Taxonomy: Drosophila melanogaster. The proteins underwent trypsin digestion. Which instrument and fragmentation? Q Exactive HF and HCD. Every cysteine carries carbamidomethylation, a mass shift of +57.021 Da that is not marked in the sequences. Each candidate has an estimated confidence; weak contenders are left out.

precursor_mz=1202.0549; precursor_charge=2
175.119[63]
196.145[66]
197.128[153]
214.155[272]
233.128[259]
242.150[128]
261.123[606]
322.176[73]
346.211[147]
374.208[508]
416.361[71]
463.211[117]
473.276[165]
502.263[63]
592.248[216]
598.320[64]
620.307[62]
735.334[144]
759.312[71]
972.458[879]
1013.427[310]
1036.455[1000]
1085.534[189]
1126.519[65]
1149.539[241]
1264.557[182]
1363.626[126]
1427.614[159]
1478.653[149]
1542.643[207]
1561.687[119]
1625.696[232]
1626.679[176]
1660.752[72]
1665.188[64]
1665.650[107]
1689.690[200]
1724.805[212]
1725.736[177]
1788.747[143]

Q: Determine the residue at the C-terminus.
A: R (arginine).

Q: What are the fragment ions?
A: {"175.12": "y1+", "214.16": "a2+", "242.15": "b2+", "322.18": "b3-NH3+", "374.21": "internal IPY", "463.21": "y3+", "473.28": "internal PYIV", "502.26": "b4+", "592.25": "y4+", "598.32": "b5-NH3+", "620.31": "internal PYIVM[Oxidation]", "735.33": "internal PYIVM[Oxidation]D", "972.46": "y8-CH4SO+", "1036.46": "y8+", "1085.53": "y9-CH4SO+", "1149.54": "y9+", "1264.56": "y10+", "1363.63": "y11-CH4SO+", "1427.61": "y11+", "1478.65": "y12-CH4SO+", "1542.64": "y12+", "1625.70": "y13-CH4SO+", "1689.69": "y13+", "1788.75": "y14+"}

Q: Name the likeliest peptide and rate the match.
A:
  QIPYIVM[Oxidation]DYDIPM[Oxidation]TVEQCR - 99%

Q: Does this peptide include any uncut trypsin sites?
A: Count: 0.